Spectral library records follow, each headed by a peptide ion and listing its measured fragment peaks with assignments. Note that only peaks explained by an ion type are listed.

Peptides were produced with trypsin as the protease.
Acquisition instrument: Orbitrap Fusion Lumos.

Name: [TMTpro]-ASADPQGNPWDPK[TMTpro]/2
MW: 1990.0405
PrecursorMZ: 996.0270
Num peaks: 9
376.252 6 b1
451.320 7 y1
548.373 100 y2
649.347 51 b4
663.399 12 y3
946.535 13 y5
1045.518 11 b8
1443.683 9 b11
1444.683 12 b11 iso1
Confidence: 99%

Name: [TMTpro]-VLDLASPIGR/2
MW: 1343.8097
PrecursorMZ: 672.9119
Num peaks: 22
175.118 14 y1
183.149 6 internal PI-28
211.144 4 internal PI
215.114 4 y2-17
305.214 7 cleaved tag
376.287 13 a1
404.282 28 b1
425.250 20 y4-17
442.276 17 y4
512.281 5 y5-17
517.366 8 b2
529.307 9 y5
600.346 9 y6
632.393 44 b3
663.906 6 precursor-18^2
713.429 100 y7
745.476 15 b4
816.512 17 b5
828.457 16 y8
885.535 14 b6-18
903.546 22 b6
941.539 31 y9
Confidence: 99%

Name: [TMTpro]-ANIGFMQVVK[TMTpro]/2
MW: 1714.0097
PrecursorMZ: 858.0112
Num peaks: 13
376.248 43 b1
451.320 100 y1
490.295 81 b2
550.387 69 y2
603.378 59 b3
660.396 46 b4
807.467 71 b5
849.495 38 precursor-17^2
938.510 37 b6
1066.571 69 b7
1112.637 41 y7
1264.700 46 b9
1339.775 40 y9
Confidence: 99%

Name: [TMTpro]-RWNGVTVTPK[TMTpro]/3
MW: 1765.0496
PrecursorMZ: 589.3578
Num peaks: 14
274.690 19 y2^2
305.214 14 cleaved tag
409.733 10 b4^2
451.320 46 y1
459.268 13 b5^2
509.791 45 b6^2
548.373 100 y2
559.326 27 b7^2
600.842 10 b8-18^2
609.850 26 b8^2
649.421 23 y3
801.434 10 b4-17
1190.697 22 a8
1218.690 21 b8
Confidence: 99%

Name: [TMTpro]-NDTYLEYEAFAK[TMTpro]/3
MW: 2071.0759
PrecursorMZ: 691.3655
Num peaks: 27
120.080 9 imm(F)
136.075 51 imm(Y)
243.133 12 internal LE
247.107 7 internal TY-18
265.117 11 internal TY
275.102 6 internal EY-18
293.112 23 internal EY
305.213 5 cleaved tag
364.149 5 internal YEA
406.195 4 internal YLE
419.256 4 b1
451.318 60 y1
522.355 71 y2
534.283 12 b2
617.319 10 b3-18
635.330 35 b3
669.423 47 y3
740.460 24 y4
770.398 8 a4
780.383 6 b4-18
798.393 100 b4
869.502 8 y5
883.481 6 a5
911.476 39 b5
1012.523 6 a6
1040.518 89 b6
1203.580 6 b7
Confidence: 99%

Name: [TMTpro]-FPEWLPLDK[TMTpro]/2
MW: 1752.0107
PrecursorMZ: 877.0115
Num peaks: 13
305.214 7 cleaved tag
413.182 15 internal PEW
424.286 45 a1
451.320 23 y1
452.282 100 b1
526.263 8 internal PEWL
566.344 10 y2
678.376 17 b3
776.481 79 y4
864.452 22 b4
889.557 9 y5
977.540 20 b5
1301.745 25 y8
Confidence: 99%